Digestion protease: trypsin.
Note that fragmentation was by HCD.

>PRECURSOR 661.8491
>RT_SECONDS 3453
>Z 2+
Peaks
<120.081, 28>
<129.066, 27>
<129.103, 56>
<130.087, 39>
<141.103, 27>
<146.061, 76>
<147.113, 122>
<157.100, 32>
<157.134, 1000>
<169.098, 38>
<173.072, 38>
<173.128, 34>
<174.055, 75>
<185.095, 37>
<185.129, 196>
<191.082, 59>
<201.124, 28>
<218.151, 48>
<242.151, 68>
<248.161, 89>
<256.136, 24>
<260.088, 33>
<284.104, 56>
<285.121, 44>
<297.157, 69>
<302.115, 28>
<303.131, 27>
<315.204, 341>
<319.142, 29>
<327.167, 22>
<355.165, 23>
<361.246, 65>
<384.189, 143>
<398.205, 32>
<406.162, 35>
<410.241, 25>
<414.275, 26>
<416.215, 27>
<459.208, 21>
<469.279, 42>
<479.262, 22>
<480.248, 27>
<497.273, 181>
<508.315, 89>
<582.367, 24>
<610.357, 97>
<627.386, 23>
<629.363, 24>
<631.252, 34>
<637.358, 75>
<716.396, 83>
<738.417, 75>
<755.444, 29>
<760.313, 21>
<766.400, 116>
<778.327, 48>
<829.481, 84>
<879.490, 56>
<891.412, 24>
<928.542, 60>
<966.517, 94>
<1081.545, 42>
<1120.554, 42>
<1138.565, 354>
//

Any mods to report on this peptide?
Negative.

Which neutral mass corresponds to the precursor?
Mass (neutral) 1321.684 Da, computed as (m/z − 1.00728) × 2.

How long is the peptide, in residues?
12 residues long.

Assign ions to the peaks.
147.113,y(1)
248.161,y(2)
361.246,y(3)
508.315,y(4)
637.358,y(5)
766.400,y(6)
879.490,y(7)
966.517,y(8)
1081.545,y(9)
1138.565,y(10)
185.129,b(2)
242.151,b(3)
129.103,y(1)-H2O
130.087,y(1)-NH3
1120.554,y(10)-H2O
157.134,a(2)
173.128,internal SL-CO
201.124,internal SL
260.088,internal GDS
406.162,internal EEF
459.208,internal SLEE
120.081,imm(F)

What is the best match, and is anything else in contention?
  AIGDSLEEFLTK: 0.99